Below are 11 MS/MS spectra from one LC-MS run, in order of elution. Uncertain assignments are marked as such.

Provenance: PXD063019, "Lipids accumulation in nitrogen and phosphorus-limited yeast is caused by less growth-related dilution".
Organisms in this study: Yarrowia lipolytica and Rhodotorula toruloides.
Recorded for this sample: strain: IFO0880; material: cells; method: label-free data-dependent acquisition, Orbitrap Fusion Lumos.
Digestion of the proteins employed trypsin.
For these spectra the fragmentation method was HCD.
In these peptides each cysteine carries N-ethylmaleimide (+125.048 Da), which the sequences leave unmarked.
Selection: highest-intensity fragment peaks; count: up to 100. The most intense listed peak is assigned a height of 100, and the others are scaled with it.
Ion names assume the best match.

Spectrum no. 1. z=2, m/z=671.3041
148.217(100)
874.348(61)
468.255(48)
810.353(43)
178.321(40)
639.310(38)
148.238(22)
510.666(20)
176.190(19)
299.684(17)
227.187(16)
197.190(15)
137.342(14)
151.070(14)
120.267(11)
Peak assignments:
468.255 → y4
874.348 → b6
810.353 → b6-64
639.310 → parent-64^2
Possible peptides:
#1 CQVM[Oxidation]RDPHSK - tentative

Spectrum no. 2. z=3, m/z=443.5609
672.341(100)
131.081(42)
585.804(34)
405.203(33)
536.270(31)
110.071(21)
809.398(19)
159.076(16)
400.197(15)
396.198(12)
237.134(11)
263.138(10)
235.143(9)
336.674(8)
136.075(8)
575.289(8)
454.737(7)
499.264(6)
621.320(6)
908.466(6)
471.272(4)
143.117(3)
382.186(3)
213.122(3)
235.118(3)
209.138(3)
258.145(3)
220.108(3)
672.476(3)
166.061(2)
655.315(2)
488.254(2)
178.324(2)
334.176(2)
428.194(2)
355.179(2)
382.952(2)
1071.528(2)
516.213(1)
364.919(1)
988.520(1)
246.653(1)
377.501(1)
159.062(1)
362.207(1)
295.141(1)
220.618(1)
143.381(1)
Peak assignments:
488.254 → y4
575.289 → y5 +S
672.341 → y6 +P
336.674 → y6^2
809.398 → y7 +H
405.203 → y7^2
908.466 → y8 +V
454.737 → y8^2
1071.528 → y9 +Y
536.270 → y9^2
585.804 → y10^2 +V
621.320 → y11^2 +A
159.076 → b2 +SA
258.145 → b3 +V
655.315 → y6-17
396.198 → y7-18^2
131.081 → a2
209.138 → VH-28 internal
235.118 → HP internal
235.143 → VY-28 internal
237.134 → VH internal
263.138 → VY internal
334.176 → AVY internal
362.207 → VYV internal
400.197 → YVH internal
499.264 → VYVH internal
110.071 → imm(H)
136.075 → imm(Y)
Possible peptides:
#1 SAVYVHPSQQGR - firm
Elemental formula: C57H89N19O18
Monoisotopic mass: 1327.6633 Da
Explained intensity: 91%

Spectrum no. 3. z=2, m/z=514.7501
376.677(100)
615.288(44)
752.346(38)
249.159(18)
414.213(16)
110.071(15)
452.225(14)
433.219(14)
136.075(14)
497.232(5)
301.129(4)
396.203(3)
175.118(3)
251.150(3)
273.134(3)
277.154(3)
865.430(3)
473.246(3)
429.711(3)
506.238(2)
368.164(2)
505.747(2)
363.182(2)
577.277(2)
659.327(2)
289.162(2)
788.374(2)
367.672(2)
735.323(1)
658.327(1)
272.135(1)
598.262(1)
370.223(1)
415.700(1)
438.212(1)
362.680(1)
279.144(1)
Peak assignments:
175.118 → y1 +R
289.162 → y2 +N
452.225 → y3 +Y
615.288 → y4 +Y
752.346 → y5 +H
376.677 → y5^2
865.430 → y6 +L
433.219 → y6^2
277.154 → b2 +YL
414.213 → b3 +H
577.277 → b4 +Y
272.135 → y2-17
598.262 → y4-17
735.323 → y5-17
368.164 → y5-17^2
396.203 → b3-18
249.159 → a2
505.747 → parent-18^2
506.238 → parent-17^2
251.150 → LH internal
273.134 → HY-28 internal
301.129 → HY internal
110.071 → imm(H)
136.075 → imm(Y)
Possible peptides:
#1 YLHYYNR - firm
Elemental formula: C49H65N13O12
Monoisotopic mass: 1027.4876 Da
Explained intensity: 93%

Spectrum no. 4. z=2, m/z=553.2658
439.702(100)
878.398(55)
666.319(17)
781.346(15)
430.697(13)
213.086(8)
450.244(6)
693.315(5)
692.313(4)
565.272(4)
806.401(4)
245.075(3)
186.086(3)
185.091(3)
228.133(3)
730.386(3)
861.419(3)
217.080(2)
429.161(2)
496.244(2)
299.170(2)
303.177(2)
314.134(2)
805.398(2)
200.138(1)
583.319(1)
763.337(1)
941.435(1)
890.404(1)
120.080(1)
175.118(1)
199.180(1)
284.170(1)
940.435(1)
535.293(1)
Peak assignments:
175.118 → y1 +R
303.177 → y3 +AG
450.244 → y4 +F
565.272 → y5 +D
666.319 → y6 +T
781.346 → y7 +D
878.398 → y8 +P
439.702 → y8^2
496.244 → y9^2 +I
228.133 → b3 +GGI
763.337 → y7-18
430.697 → y8-18^2
200.138 → a3
185.091 → PD-28 internal
213.086 → PD internal
217.080 → DT internal
314.134 → PDT internal
429.161 → PDTD internal
120.080 → imm(F)
Possible peptides:
#1 GGIPDTDFAGR - firm
Elemental formula: C47H72N14O17
Monoisotopic mass: 1104.5200 Da
Explained intensity: 87%

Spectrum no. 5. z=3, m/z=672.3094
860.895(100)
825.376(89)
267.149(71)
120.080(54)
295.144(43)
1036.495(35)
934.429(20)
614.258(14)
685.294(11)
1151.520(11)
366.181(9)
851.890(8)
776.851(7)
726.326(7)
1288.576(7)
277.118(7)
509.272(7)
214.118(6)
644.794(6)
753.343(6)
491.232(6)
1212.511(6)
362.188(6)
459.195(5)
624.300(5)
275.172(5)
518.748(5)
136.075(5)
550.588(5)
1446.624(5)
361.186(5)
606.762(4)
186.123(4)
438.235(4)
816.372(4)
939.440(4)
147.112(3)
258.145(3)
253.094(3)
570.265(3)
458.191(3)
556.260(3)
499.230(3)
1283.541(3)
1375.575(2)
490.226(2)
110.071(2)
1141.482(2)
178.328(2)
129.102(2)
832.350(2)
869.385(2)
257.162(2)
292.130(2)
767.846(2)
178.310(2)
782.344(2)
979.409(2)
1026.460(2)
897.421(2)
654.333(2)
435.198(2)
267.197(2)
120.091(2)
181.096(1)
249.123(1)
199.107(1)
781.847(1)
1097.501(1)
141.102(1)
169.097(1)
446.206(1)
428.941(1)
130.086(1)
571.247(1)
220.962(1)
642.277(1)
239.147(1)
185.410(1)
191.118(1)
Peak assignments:
147.112 → y1 +K
275.172 → y2 +Q
438.235 → y3 +Y
509.272 → y4 +A
624.300 → y5 +D
753.343 → y6 +E
939.440 → y8 +SV
1036.495 → y9 +P
518.748 → y9^2
1151.520 → y10 +D
1288.576 → y11 +H
644.794 → y11^2
726.326 → y12^2 +Y
776.851 → y13^2 +T
825.376 → y14^2 +P
550.588 → y14^3
860.895 → y15^2 +A
934.429 → y16^2 +F
295.144 → b2 +FF
366.181 → b3 +A
129.102 → y1-18
130.086 → y1-17
257.162 → y2-18
258.145 → y2-17
767.846 → y13-18^2
816.372 → y14-18^2
851.890 → y15-18^2
267.149 → a2
141.102 → AP-28 internal
169.097 → AP internal
181.096 → PT-18 internal
199.107 → PT internal
253.094 → HD internal
292.130 → YQ internal
499.230 → PTYH internal
614.258 → PTYHD internal
110.071 → imm(H)
120.080 → imm(F)
136.075 → imm(Y)
Possible peptides:
#1 FFAPTYHDPSVEDAYQK - firm
Elemental formula: C94H127N21O29
Monoisotopic mass: 2013.9109 Da
Explained intensity: 83%

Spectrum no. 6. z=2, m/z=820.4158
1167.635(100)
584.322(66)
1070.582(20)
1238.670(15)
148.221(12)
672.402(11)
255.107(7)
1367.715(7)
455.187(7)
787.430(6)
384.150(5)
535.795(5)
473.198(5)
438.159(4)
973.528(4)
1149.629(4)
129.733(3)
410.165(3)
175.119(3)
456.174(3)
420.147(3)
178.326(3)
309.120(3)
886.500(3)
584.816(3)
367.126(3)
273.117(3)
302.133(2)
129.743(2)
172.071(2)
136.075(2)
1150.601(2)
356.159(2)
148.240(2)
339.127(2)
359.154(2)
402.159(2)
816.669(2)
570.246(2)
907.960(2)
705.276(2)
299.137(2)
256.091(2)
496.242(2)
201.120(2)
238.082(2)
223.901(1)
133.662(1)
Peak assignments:
175.119 → y1 +R
672.402 → y6
787.430 → y7 +D
886.500 → y8 +V
973.528 → y9 +S
1070.582 → y10 +P
535.795 → y10^2
1167.635 → y11 +P
584.322 → y11^2
1238.670 → y12 +A
1367.715 → y13 +E
172.071 → b2 +NG
273.117 → b3 +T
402.159 → b4 +E
473.198 → b5 +A
570.246 → b6 +P
1149.629 → y11-18
1150.601 → y11-17
255.107 → b3-18
256.091 → b3-17
384.150 → b4-18
455.187 → b5-18
456.174 → b5-17
302.133 → TEA internal
359.154 → GTEA internal
496.242 → PPSVD internal
Possible peptides:
#1 NGTEAPPSVDGLEVVR - firm
Elemental formula: C69H114N20O26
Monoisotopic mass: 1638.8213 Da
Explained intensity: 83%

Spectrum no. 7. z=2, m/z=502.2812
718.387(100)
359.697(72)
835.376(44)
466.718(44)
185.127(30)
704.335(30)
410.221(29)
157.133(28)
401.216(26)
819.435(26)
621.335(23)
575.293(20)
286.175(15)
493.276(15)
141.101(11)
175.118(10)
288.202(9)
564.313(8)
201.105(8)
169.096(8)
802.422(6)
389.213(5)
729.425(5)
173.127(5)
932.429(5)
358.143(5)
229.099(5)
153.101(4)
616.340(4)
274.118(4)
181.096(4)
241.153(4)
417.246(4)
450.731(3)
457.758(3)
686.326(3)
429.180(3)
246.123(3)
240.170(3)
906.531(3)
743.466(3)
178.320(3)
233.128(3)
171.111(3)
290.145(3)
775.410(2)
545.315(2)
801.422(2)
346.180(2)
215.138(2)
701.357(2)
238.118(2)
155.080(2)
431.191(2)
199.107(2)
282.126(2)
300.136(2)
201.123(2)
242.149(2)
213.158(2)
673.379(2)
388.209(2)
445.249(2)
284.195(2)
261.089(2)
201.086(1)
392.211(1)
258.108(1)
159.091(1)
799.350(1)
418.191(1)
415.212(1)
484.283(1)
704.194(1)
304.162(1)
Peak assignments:
175.118 → y1 +R
288.202 → y2 +L
417.246 → y3 +E
564.313 → y4 +F
621.335 → y5 +G
718.387 → y6 +P
359.697 → y6^2
819.435 → y7 +T
410.221 → y7^2
185.127 → b2 +AL
286.175 → b3 +T
701.357 → y6-17
801.422 → y7-18
401.216 → y7-18^2
457.758 → y8-18^2
157.133 → a2
493.276 → parent-18^2
155.080 → PG internal
171.111 → TP-28 internal
181.096 → TP-18 internal
199.107 → TP internal
215.138 → LT internal
431.191 → PGFE internal
Possible peptides:
#1 ALTPGFELR - firm
Elemental formula: C46H74N12O13
Monoisotopic mass: 1002.5498 Da
Explained intensity: 60%

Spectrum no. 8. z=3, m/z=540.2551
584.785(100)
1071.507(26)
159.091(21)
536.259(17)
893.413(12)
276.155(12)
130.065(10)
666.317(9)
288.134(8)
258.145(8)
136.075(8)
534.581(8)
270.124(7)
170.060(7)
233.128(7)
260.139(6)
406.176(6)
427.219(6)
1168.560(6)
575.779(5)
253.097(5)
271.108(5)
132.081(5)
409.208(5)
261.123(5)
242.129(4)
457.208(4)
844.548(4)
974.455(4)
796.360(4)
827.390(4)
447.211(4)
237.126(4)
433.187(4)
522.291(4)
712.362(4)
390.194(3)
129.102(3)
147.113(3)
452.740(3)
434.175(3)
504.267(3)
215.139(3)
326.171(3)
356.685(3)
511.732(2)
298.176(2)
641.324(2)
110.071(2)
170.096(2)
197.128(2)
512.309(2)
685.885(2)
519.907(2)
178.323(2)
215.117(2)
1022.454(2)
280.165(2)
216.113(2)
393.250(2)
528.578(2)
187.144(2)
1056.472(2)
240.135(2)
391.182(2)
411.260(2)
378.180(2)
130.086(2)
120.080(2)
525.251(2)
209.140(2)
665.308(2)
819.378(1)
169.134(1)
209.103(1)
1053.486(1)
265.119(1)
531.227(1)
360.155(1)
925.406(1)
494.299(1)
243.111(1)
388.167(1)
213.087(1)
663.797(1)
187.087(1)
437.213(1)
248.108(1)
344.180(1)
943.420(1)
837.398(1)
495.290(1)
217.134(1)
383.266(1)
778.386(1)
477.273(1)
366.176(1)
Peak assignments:
147.113 → y1 +K
276.155 → y2 +E
391.182 → y3 +D
504.267 → y4 +L
641.324 → y5 +H
712.362 → y6 +A
356.685 → y6^2
827.390 → y7 +D
974.455 → y8 +F
1071.507 → y9 +P
536.259 → y9^2
1168.560 → y10 +P
584.785 → y10^2
390.194 → y10^3
666.317 → y11^2 +Y
288.134 → b2 +WT
129.102 → y1-18
130.086 → y1-17
258.145 → y2-18
187.087 → y3-18^2
575.779 → y10-18^2
270.124 → b2-18
433.187 → b3-18
260.139 → a2
534.581 → parent-17^3
209.103 → AH internal
233.128 → YP-28 internal
237.126 → TY-28 internal
261.123 → YP internal
265.119 → TY internal
360.155 → PFD internal
366.176 → HLD internal
437.213 → DAHL internal
457.208 → PPFD internal
665.308 → PPFDAH internal
110.071 → imm(H)
120.080 → imm(F)
136.075 → imm(Y)
159.091 → imm(W)
Possible peptides:
#1 WTYPPFDAHLDEK - firm
Elemental formula: C77H103N17O22
Monoisotopic mass: 1617.7464 Da
Explained intensity: 66%

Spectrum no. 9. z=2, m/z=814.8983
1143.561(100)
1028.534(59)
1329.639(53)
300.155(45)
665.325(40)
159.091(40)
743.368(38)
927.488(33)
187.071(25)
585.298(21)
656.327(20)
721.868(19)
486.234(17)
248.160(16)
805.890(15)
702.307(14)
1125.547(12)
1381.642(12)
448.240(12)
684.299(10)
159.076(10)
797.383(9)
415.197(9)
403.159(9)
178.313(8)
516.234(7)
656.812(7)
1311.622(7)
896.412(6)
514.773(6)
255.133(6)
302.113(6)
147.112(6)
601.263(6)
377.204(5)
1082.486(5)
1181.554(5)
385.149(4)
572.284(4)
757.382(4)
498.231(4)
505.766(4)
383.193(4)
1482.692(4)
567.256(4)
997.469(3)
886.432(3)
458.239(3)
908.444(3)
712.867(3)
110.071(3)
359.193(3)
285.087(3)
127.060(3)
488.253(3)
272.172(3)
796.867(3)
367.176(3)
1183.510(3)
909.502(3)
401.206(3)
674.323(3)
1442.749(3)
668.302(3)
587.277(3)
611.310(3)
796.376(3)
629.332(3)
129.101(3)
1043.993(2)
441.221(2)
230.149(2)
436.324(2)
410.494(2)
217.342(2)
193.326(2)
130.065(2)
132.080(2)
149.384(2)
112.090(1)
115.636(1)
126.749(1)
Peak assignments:
147.112 → y1 +K
248.160 → y2 +T
377.204 → y3 +E
448.240 → y4 +A
585.298 → y5 +H
656.327 → y6 +A
743.368 → y7 +S
927.488 → y9 +IA
1028.534 → y10 +T
514.773 → y10^2
1143.561 → y11 +D
572.284 → y11^2
1329.639 → y12 +W
665.325 → y12^2
721.868 → y13^2 +L
757.382 → y14^2 +A
187.071 → b2 +DA
300.155 → b3 +L
486.234 → b4 +W
601.263 → b5 +D
702.307 → b6 +T
886.432 → b8 +IA
1181.554 → b11 +SAH
1381.642 → b13 +AE
1482.692 → b14 +T
129.101 → y1-18
230.149 → y2-18
359.193 → y3-18
505.766 → y10-18^2
1125.547 → y11-18
1311.622 → y12-18
656.812 → y12-17^2
712.867 → y13-18^2
684.299 → b6-18
797.383 → b7-18
159.076 → a2
458.239 → a4
805.890 → parent-18^2
302.113 → WD internal
385.149 → WDT-18 internal
401.206 → DTIA internal
403.159 → WDT internal
415.197 → LWD internal
110.071 → imm(H)
159.091 → imm(W)
Possible peptides:
#1 DALWDTIASAHAETK - firm
Elemental formula: C71H109N19O25
Monoisotopic mass: 1627.7842 Da
Explained intensity: 86%

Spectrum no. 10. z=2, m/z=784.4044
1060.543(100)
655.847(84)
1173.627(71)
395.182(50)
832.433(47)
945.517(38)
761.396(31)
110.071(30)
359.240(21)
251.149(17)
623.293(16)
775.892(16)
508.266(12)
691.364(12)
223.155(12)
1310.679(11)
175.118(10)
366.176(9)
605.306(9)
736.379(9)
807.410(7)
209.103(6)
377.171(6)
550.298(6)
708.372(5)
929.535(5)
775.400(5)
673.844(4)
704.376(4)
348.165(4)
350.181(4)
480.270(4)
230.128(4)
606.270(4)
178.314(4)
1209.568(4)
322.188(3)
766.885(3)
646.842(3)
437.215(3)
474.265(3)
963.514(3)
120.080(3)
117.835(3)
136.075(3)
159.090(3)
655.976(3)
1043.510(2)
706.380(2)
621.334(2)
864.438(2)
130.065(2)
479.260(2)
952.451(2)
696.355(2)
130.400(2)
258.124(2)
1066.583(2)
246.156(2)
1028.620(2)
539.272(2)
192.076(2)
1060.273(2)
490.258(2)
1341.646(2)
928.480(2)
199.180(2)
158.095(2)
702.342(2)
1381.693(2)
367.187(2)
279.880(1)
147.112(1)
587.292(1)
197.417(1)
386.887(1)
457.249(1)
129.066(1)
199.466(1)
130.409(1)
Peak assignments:
175.118 → y1 +R
246.156 → y2 +A
359.240 → y3 +L
474.265 → y4 +D
605.306 → y5 +M
704.376 → y6 +V
761.396 → y7 +G
832.433 → y8 +A
945.517 → y9 +I
1060.543 → y10 +D
1173.627 → y11 +L
1310.679 → y12 +H
655.847 → y12^2
691.364 → y13^2 +A
258.124 → b2 +WA
395.182 → b3 +H
508.266 → b4 +L
623.293 → b5 +D
736.379 → b6 +I
807.410 → b7 +A
864.438 → b8 +G
1209.568 → b11 +VMD
587.292 → y5-18
1043.510 → y10-17
646.842 → y12-18^2
377.171 → b3-18
490.258 → b4-18
230.128 → a2
367.187 → a3
480.270 → a4
775.400 → parent-18^2
775.892 → parent-17^2
129.066 → AG internal
209.103 → AH internal
223.155 → HL-28 internal
251.149 → HL internal
322.188 → AHL internal
366.176 → HLD internal
437.215 → AHLD internal
479.260 → HLDI internal
110.071 → imm(H)
159.090 → imm(W)
Possible peptides:
#1 WAHLDIAGVMDLAR - firm
Elemental formula: C70H110N20O19S
Monoisotopic mass: 1566.7977 Da
Explained intensity: 88%

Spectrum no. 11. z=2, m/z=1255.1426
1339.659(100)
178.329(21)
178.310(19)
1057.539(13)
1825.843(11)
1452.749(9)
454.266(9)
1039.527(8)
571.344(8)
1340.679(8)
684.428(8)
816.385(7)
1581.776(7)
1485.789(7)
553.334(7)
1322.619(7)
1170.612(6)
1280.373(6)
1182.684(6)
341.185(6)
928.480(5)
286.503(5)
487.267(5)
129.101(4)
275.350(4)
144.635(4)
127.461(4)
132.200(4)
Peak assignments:
816.385 → y7
1339.659 → y13
1452.749 → y14 +I
1581.776 → y15 +E
1825.843 → y17 +DE
571.344 → b6
684.428 → b7 +L
1057.539 → b10 +DEE
1170.612 → b11 +I
129.101 → y1-18
1322.619 → y13-17
341.185 → b4-18
454.266 → b5-18
553.334 → b6-18
1039.527 → b10-18
Possible peptides:
#1 GSLTIVLDEEIPAGAQVYNTYGAK - good
Elemental formula: C112H177N27O38
Monoisotopic mass: 2508.2748 Da
Explained intensity: 68%